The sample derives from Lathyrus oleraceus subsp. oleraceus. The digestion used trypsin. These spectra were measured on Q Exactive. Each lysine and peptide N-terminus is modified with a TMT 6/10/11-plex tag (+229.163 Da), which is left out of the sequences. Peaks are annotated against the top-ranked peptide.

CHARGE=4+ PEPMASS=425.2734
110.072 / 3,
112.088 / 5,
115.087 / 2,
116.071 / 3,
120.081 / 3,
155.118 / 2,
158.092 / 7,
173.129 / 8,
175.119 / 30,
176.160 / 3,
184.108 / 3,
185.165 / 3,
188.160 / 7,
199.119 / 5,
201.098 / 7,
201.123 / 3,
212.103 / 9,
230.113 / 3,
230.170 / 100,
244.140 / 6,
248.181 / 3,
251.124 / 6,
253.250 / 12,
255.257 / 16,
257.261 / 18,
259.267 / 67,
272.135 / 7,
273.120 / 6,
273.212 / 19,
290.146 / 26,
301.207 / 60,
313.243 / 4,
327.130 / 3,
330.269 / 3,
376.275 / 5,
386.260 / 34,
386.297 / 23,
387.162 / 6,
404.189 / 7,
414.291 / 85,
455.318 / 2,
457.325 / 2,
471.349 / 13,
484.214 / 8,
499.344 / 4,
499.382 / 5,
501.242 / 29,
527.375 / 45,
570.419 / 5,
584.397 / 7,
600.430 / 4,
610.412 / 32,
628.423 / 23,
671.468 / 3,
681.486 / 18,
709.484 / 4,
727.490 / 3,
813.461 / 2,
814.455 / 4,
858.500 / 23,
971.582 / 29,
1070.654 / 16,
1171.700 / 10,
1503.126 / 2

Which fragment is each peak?
112.088,R-NH3 immonium
158.092,y1-NH3
173.129,int TV-CO
175.119,y1
184.108,int PN-CO
201.123,int TV
212.103,int PN
230.170,intact tag
251.124,y4^2
272.135,y2-H2O
273.120,y2-NH3
273.212,a1
290.146,y2
301.207,b1
327.130,int PND
386.297,a2
387.162,y3-NH3
404.189,y3
414.291,b2
455.318,int KP
471.349,int LK
484.214,y4-NH3
499.382,a3
501.242,y4
527.375,b3
570.419,int VLK
600.430,a4
610.412,b4-H2O
628.423,b4
671.468,int TVLK
709.484,b5-H2O
727.490,b5
858.500,y5
971.582,y6
1070.654,y7
1171.700,y8

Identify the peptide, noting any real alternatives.
AILTVLKPNDR
Estimated confidence: firm, 99%

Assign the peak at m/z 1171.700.
mz=1171.700; ion=y8; description=the last 8 residues (TVLKPNDR), charge 1+

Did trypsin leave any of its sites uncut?
Zero missed sites.